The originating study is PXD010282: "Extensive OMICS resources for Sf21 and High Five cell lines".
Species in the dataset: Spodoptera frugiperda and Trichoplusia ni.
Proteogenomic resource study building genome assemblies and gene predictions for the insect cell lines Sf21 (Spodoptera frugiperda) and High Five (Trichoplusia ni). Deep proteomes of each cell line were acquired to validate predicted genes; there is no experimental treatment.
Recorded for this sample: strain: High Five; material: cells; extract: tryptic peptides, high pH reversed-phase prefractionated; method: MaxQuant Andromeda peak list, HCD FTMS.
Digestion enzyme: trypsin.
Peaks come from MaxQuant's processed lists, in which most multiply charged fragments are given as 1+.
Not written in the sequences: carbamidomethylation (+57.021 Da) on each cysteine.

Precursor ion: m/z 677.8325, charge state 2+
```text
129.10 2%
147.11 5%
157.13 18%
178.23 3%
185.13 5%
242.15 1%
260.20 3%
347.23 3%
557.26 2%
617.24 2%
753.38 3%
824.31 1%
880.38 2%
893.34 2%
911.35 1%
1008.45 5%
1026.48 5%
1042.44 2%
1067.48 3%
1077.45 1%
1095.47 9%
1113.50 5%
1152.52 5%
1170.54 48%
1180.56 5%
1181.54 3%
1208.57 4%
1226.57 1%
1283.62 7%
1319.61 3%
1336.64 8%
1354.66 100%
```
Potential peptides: {"AIGSGSEGAQQSLK with a sodium ion in place of a proton (+21.982 Da); the site is not settled": "90%"}
Precursor neutral mass: 1353.650 Da
Peak identities:
129.10,y1-H2O
147.11,y1
157.13,a2
185.13,b2
242.15,b3
260.20,y2
347.23,y3
557.26,y11++
880.38,b10
1026.48,y10
1077.45,b12-H2O
1095.47,b12
1113.50,y11
1152.52,y12-H2O
1170.54,y12
1283.62,y13
1354.66,precursor